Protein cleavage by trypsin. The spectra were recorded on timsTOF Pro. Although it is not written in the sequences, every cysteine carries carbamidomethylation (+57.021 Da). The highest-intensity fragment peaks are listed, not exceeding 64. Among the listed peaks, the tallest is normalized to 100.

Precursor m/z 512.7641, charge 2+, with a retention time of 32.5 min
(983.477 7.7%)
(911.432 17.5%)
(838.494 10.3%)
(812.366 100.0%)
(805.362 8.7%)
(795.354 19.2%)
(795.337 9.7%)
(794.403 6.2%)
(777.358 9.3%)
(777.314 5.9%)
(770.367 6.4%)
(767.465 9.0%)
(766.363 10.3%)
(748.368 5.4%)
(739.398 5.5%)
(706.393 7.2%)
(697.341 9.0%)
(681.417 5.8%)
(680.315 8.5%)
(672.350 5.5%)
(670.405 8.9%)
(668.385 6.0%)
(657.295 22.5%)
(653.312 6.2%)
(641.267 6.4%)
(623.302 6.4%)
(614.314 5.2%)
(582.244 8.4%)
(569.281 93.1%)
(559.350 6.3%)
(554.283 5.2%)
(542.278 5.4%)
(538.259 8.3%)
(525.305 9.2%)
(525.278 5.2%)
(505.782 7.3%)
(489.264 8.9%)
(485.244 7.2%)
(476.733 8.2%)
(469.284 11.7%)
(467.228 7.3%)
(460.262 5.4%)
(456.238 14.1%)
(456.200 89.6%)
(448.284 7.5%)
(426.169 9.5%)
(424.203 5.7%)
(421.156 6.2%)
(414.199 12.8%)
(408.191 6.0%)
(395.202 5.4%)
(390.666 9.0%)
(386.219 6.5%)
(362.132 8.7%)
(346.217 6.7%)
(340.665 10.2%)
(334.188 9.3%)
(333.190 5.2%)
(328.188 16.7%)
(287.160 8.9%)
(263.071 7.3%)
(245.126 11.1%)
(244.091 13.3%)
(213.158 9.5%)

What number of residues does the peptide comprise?
The peptide has 9 residues.

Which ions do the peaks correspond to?
y_4 = 456.20, y_5 = 569.28, y_6 = 697.34, y_7 = 812.37, y_8 = 911.43, b_2 = 213.16, b_3 = 328.19, b_4 = 456.24, y_6-NH3 = 680.32, y_6-NH3^2 = 340.67, y_7-NH3 = 795.34, internal DQ = 244.09, internal DQIG = 414.20

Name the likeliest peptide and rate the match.
LVDQIGWGH - 99%

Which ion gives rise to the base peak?
m/z: 812.366 | Ion: y_7 | Description: the last 7 residues (DQIGWGH), charge 1+